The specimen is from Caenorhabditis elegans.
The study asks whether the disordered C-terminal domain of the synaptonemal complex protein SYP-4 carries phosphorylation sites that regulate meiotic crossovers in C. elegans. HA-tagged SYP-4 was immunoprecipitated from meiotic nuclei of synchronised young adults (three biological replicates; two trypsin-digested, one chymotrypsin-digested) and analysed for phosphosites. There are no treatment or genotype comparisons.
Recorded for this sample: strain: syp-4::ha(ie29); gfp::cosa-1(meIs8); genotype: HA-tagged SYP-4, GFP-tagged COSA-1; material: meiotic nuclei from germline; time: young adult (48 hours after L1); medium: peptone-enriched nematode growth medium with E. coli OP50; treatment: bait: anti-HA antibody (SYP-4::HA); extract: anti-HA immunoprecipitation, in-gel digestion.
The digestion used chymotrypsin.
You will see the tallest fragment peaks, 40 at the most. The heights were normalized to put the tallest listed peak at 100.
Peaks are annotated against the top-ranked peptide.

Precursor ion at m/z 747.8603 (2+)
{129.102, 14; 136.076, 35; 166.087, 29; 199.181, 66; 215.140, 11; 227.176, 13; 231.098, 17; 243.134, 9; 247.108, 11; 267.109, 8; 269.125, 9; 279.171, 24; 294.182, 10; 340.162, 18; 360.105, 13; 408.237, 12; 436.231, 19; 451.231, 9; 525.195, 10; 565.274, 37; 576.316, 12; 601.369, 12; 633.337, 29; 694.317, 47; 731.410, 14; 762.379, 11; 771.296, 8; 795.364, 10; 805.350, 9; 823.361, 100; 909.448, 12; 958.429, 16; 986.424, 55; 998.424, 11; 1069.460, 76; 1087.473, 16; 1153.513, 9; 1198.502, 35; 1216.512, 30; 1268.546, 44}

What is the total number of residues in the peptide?
Length: 13 residues.

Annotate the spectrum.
{"y1 +F": 166.09, "y2 +K": 294.18, "y5 +PNA": 576.32, "y6 +G": 633.34, "y7 +E": 762.38, "y8 +F": 909.45, "y10 +DE": 1153.51, "y11 +D": 1268.55, "b2 +LI": 227.18, "a2": 199.18, "internal GPN": 269.13, "internal GPNA": 340.16, "internal DDE": 360.11}

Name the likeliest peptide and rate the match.
LIDDEFEGPNAKF
Posterior probability: 0.99